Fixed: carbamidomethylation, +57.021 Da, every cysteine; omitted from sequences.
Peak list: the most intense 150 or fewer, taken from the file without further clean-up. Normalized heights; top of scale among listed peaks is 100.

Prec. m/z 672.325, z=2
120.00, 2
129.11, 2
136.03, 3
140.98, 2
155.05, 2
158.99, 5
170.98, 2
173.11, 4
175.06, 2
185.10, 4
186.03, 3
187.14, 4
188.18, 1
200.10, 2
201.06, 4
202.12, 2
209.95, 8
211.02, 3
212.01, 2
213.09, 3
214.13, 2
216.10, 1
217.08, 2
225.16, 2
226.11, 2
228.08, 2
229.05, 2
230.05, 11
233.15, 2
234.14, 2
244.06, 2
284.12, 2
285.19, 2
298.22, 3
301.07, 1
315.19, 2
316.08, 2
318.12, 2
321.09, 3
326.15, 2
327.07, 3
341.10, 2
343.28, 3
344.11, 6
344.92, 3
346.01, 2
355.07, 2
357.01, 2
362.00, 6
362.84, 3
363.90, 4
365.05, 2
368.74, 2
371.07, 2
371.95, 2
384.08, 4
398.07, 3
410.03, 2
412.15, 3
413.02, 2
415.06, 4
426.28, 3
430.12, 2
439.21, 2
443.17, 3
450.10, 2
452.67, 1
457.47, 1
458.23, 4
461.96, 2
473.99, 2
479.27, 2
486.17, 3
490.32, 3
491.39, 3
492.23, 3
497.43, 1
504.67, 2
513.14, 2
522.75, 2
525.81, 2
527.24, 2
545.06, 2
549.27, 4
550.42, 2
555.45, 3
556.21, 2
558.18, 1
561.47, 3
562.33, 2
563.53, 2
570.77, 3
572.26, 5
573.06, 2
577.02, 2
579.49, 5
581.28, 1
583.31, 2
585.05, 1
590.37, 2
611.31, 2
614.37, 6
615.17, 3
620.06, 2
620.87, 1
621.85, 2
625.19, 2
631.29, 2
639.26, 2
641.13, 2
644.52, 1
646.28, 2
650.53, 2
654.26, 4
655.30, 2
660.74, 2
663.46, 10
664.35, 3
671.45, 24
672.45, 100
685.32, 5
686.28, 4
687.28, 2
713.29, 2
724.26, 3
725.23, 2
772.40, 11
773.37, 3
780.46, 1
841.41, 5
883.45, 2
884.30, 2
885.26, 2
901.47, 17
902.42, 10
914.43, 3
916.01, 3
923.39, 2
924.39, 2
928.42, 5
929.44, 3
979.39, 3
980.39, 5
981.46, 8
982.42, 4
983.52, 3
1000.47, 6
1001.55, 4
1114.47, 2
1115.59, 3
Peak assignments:
- 185.10: y(1)
- 230.05: b(2)
- 284.12: y(2)
- 316.08: a(3)
- 327.07: b(3)-NH3
- 344.11: b(3)
- 443.17: b(4)
- 458.23: y(4)
- 572.26: y(5)
- 663.46: precursor-H2O++
- 685.32: y(6)
- 772.40: y(7)
- 773.37: y(7) 13C
- 901.47: y(8)
- 902.42: y(8) 13C
- 1000.47: y(9)
- 1001.55: y(9) 13C
- 1114.47: y(10)
Peptide matches:
* NDNVESLNSSVR(+10.01) | very high, 99%
Modified residues: a heavy SILAC label on R12
Calculated mass: 1342.6352 Da
Intensity explained: 20%
Cleavages seen: 9 of 11
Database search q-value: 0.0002

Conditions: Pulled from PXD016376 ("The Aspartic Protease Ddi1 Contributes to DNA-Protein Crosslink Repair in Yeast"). Taxon: Saccharomyces cerevisiae. Sample conditions: material: chromatin fraction. Proteins were proteolysed with trypsin. Instrument = Orbitrap Fusion; fragmentation = HCD. Fragment m/z values are accurate only to about 0.5.